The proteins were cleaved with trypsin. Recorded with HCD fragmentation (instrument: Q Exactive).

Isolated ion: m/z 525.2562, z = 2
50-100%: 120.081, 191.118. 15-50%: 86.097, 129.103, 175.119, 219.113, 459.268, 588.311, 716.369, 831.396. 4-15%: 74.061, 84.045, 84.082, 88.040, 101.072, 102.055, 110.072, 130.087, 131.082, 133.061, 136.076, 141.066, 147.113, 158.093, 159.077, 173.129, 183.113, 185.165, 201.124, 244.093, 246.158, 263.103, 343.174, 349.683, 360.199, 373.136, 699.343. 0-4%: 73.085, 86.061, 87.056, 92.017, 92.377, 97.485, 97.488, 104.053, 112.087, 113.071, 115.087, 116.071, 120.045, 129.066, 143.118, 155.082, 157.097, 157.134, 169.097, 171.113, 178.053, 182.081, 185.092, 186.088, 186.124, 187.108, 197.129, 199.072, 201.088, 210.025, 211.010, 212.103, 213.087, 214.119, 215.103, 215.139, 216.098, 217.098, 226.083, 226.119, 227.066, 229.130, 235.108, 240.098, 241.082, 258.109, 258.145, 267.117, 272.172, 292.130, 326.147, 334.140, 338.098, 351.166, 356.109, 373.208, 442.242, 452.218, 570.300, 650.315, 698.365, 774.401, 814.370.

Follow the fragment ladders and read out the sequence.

The precursor ion at m/z 525.2562 carries charge 2+, so its neutral mass is 1048.498 Da.

Reading the y ions from the C-terminus, with water plus a proton (19.018) as the start:
y1 175.119: +156.101 = R
y2 246.158: +71.039 = A
y3 360.199: +114.041 = N
y4 459.268: +99.069 = V
y5 588.311: +129.043 = E
y6 716.369: +128.058 = Q
y7 831.396: +115.027 = D
From the last y ion up to MH+: 218.11 = a gap that could be A + F

b-ion series, N-terminus onward, starting at 1.007 (a proton):
b2 219.113: +218.106 = a gap that could be A + F
b3 334.140: +115.027 = D

The steps fix {218.106}DQEVNAR, where a mass stands for residues that they leave open.

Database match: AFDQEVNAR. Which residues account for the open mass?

218.106: AF, 218.106 by calculation
Peptide mass: 1048.494 Da (calculated).

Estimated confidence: 99%
Annotated peaks: 84.045 is imm E-H2O, 87.056 is imm N, 88.040 is imm D, 101.072 is imm Q, 102.055 is imm E, 112.087 is imm R-NH3, 120.081 is imm F, 158.093 is y1-NH3, 175.119 is y1, 186.088 is int NA, 186.124 is int VN-CO, 191.118 is a2, 214.119 is int VN, 216.098 is int DQ-CO, 219.113 is b2, 229.130 is y2-NH3, 235.108 is int FD-CO, 240.098 is int QE-H2O, 244.093 is int DQ, 246.158 is y2, 258.109 is int QE, 263.103 is int FD, 334.140 is b3, 343.174 is y3-NH3, 349.683 is y6-H2O++, 360.199 is y3, 373.136 is int DQE, 442.242 is y4-NH3, 459.268 is y4, 570.300 is y5-H2O, 588.311 is y5, 698.365 is y6-H2O, 699.343 is y6-NH3, 716.369 is y6, 814.370 is y7-NH3, 831.396 is y7